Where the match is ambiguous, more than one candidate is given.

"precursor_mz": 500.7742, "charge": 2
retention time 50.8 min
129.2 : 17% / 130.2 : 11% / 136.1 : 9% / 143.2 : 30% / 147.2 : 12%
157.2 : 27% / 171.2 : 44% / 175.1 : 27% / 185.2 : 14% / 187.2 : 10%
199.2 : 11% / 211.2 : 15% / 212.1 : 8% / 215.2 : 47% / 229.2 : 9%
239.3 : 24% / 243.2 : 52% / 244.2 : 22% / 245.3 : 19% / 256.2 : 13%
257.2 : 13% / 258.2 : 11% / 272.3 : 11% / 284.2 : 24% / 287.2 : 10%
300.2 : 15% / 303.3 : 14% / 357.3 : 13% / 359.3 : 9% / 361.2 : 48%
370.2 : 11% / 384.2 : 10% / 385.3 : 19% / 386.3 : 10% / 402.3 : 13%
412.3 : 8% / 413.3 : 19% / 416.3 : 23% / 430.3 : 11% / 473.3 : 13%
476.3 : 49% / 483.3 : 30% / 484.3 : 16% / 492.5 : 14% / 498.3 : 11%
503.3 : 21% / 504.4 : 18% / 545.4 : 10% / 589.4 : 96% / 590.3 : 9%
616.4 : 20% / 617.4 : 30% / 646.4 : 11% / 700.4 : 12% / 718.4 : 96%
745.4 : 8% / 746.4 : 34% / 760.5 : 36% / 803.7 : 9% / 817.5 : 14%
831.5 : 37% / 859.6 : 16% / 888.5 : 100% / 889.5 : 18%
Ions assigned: y(1) (175.1), y(2) (303.3), y(3) (416.3), y(4) (503.3), y(5) (616.4), y(6) (745.4), y(8) (859.6), y(8)²⁺ (430.3), b(2) (199.2), b(3) (256.2), b(5) (498.3), a(2) (171.2)
First choice: (+26.02)-DGGELSIKR [moderate, 80%]

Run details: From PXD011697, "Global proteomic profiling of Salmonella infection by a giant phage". The sample: organism: Salmonella enterica serovar Typhimurium; material: cells; medium: M9CA medium with glucose. The protein sample was treated with trypsin for digestion. Mass spectrometer: Orbitrap Fusion Lumos. Fragment tolerance: 0.5 m/z.